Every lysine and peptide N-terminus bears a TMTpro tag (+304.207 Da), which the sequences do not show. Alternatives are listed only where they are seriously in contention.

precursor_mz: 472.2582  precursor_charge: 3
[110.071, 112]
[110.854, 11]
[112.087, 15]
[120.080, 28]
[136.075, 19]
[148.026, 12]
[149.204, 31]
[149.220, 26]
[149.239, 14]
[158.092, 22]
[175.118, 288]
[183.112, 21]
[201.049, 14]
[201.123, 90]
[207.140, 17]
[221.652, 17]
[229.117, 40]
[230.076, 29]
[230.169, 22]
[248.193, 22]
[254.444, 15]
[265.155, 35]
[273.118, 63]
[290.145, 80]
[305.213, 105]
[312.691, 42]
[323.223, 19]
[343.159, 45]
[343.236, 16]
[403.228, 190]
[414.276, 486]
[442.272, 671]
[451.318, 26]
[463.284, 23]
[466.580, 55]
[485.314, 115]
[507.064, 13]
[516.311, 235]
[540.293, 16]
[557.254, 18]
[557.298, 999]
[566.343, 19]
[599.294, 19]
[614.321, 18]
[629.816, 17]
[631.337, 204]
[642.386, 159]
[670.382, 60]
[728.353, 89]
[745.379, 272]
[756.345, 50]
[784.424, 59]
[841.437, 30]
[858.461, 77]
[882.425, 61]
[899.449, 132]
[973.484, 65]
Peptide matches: {"HDLNDLIDR": "near certain"}
Mods: only the fixed ones | Chemical formula: C54[13C]7H100N16[15N]2O20 | Share of listed intensity explained: 87% | Bonds covered: 8 of 8 | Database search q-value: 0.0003 | Order not fixed by the main ion series: none
Fragment annotation: 110.071 (H immonium), 112.087 (R-NH3 immonium), 158.092 (y1-NH3+), 175.118 (y1+), 201.123 (DL-CO internal), 229.117 (DL internal), 230.076 (ND internal), 273.118 (y2-NH3+), 290.145 (y2+), 305.213 (cleaved tag), 343.159 (DLN internal), 403.228 (y3+), 414.276 (a1+), 442.272 (b1+), 466.580 (precursor-NH3+++), 516.311 (y4+), 557.298 (b2+), 631.337 (y5+), 642.386 (a3+), 670.382 (b3+), 728.353 (y6-NH3+), 745.379 (y6+), 784.424 (b4+), 841.437 (y7-NH3+), 858.461 (y7+), 882.425 (b5-NH3+), 899.449 (b5+), 973.484 (y8+)

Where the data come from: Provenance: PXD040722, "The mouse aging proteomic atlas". Biological source: Mus musculus. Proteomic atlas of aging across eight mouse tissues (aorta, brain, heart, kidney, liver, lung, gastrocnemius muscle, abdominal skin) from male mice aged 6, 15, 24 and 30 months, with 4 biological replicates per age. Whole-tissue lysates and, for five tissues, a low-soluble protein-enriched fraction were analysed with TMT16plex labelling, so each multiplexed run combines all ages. Recorded for this sample: strain: C57BL/6J; genotype: wild type; mixed in run: ages 6, 15, 24 and 30 months. Proteolytic enzyme: trypsin. Analysis was carried out on Orbitrap Fusion Lumos.